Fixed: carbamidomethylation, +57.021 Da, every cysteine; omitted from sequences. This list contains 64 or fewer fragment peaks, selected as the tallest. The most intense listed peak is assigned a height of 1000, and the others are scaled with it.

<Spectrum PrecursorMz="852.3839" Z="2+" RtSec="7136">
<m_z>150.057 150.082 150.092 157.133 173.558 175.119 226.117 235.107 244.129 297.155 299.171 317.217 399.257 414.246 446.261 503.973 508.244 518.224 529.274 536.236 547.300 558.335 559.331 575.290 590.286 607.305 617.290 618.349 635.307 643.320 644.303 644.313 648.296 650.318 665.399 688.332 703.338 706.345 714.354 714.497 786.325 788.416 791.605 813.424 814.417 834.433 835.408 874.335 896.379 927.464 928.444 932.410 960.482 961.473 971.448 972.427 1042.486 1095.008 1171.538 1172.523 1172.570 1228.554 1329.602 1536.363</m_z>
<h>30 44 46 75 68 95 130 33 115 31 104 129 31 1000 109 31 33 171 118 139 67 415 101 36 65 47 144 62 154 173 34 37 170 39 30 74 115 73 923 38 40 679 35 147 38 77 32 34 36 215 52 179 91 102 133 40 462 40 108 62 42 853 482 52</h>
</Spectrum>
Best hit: VSGMTGEDNVANDPAAR - very strong
Modified residues: none; Molecular formula: C67H110N22O28S; Calculated mass: 1702.7581 Da; Error: -2.8 ppm; Intensity explained: 52%; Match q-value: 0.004; Source protein: Lipoprotein (APY09_06370, A0A0V8RSJ2); Location: 95-111; Species: Schaalia odontolytica; Measured neutral mass: 1702.753 Da; Order not fixed by the main ion series: V1-G3, P14-A16
Fragment matches: 414.246: y4, 714.354: y7, 1228.554: y12, 1329.602: y13, 1042.486: y10, 927.464: y9, 643.320: y6, 813.424: y8, 226.117: b3-H2O, 529.274: y5, 244.129: b3, 1171.538: y11, 175.119: y1

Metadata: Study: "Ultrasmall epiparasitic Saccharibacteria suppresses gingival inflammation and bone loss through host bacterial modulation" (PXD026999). The sample analysed here came from Schaalia odontolytica. The sample: material: cell wall; medium: brain heart infusion (BHI) broth; time: 24 h growth; extract: mutanolysin-released cell wall proteins. The protein sample was treated with trypsin for digestion. MS instrument: Orbitrap Fusion.